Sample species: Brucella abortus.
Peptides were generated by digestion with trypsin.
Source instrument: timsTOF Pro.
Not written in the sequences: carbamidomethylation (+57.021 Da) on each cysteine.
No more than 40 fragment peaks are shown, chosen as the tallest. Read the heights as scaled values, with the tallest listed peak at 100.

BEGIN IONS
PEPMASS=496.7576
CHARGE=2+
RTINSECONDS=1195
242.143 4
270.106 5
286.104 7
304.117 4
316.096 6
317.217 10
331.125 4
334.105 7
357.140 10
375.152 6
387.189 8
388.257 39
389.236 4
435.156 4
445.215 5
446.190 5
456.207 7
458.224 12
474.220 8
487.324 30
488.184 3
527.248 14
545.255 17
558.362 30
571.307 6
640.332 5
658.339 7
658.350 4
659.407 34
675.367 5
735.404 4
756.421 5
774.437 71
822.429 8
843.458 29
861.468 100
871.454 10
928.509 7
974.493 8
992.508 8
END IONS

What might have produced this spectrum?
MSDTAVALGK, probability 0.99

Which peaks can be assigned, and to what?
  317.22 y3
  388.26 y4
  487.32 y5
  558.36 y6
  659.41 y7
  774.44 y8
  861.47 y9
  334.11 b3
  435.16 b4
  756.42 y8-H2O
  843.46 y9-H2O
  316.10 b3-H2O
  488.18 b5-H2O
  992.51 precursor
  286.10 internal SDT-H2O
  304.12 internal SDT
  375.15 internal SDTA
  387.19 internal DTAV

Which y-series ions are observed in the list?
y3, y4, y5, y6, y7, y8 and y9.

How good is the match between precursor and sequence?
That is an error of -0.2 ppm, since the calculated m/z is 496.7577.

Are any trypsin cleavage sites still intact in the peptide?
Missed cleavages: none.

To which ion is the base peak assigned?
What appears at m/z 861.468 is y9, namely the last 9 residues (SDTAVALGK), charge 1+.